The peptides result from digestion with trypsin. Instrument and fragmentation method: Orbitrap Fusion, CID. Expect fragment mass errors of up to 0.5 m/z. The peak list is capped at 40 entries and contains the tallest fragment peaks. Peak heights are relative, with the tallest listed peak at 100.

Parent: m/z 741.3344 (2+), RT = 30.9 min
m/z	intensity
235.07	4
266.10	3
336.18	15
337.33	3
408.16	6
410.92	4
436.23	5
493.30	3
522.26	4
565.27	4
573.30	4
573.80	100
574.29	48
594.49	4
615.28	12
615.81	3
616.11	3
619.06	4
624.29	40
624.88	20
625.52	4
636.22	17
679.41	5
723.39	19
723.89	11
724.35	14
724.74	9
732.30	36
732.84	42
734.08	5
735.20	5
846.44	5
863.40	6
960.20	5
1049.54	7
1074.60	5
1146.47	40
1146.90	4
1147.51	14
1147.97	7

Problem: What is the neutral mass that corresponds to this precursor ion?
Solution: Result 1480.654 Da; calc: (m/z − 1.00728) × 2.

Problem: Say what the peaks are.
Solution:
408.16 y3
522.26 y4
636.22 y5
863.40 y7
1049.54 y9
1146.47 y10
573.80 y10 2+
624.29 y11 2+
235.07 b2
336.18 b3
1074.60 b10
615.28 y11-H2O 2+
732.30 parent-H2O 2+

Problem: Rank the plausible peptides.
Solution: AYTPGEQVNNC[+57.0215]TK [99%]

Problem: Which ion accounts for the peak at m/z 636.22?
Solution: The ion at m/z 636.22 is y5, corresponding to the last 5 residues (NNCTK), charge 1+.